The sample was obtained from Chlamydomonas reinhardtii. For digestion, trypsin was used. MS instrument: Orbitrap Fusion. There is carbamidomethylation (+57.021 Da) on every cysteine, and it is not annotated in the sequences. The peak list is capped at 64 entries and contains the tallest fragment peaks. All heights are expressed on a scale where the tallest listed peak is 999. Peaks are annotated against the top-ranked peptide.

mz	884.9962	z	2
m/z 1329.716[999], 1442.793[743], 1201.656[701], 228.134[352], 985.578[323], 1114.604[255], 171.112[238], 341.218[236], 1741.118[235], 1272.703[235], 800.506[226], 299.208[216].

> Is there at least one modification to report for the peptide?
No reportable modification.

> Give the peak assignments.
{"b2+": 171.112, "b3+": 228.134, "int AGVL": 341.218, "y8+": 800.506, "y10+": 985.578, "y11+": 1114.604, "y12+": 1201.656, "y13+": 1272.703, "y14+": 1329.716, "y15+": 1442.793}

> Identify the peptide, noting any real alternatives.
VAGVLGASEGQAVAATVLR
Match probability: 99%

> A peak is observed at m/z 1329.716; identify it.
The ion y14+ gives the peak at m/z 1329.716; it corresponds to the last 14 residues (GASEGQAVAATVLR), charge 1+.

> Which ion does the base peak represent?
That's y14+ at m/z 1329.716, in other words the last 14 residues (GASEGQAVAATVLR), charge 1+.

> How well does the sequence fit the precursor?
The m/z should be 884.9994 in theory, so the error is -3.6 ppm.

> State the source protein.
Nas2 N-terminal domain-containing protein (CHLRE_04g226950v5, A0A2K3DUP6), residues 228 to 246.